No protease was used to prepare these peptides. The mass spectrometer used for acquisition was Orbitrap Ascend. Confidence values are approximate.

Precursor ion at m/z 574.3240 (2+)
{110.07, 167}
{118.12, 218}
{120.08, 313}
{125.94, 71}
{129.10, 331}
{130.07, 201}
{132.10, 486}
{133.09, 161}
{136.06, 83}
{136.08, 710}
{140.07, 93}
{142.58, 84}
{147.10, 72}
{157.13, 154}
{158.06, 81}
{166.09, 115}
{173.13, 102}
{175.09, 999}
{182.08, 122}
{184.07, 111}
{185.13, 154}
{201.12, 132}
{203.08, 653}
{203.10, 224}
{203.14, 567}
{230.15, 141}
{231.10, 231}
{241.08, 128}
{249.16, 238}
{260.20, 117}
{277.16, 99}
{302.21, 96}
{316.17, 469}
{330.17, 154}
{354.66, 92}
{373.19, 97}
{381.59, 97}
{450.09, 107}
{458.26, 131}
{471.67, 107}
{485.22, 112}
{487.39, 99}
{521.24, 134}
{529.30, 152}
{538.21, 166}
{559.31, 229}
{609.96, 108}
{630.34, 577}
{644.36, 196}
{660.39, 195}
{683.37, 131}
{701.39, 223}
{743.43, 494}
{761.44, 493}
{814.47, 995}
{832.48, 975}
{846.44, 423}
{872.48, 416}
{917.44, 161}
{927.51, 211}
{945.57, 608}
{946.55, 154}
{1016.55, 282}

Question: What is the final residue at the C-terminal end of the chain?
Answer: Residue: leucine or isoleucine (L/I).

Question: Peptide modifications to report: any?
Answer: No.

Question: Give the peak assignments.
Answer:
* 132.10 = y1
* 175.09 = a2
* 185.13 = y2-H2O
* 203.08 = b2
* 203.10 = int(TE-CO)
* 203.14 = y2
* 230.15 = int(TK)
* 231.10 = int(TE)
* 302.21 = y3
* 316.17 = b3
* 330.17 = int(TEV)
* 458.26 = int(KTEV)
* 660.39 = y6
* 743.43 = y7-H2O
* 761.44 = y7
* 814.47 = y8-H2O
* 832.48 = y8
* 846.44 = b8
* 945.57 = y9
* 1016.55 = b10

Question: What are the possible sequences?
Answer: MALATKTEVAL [almost certain, 99%]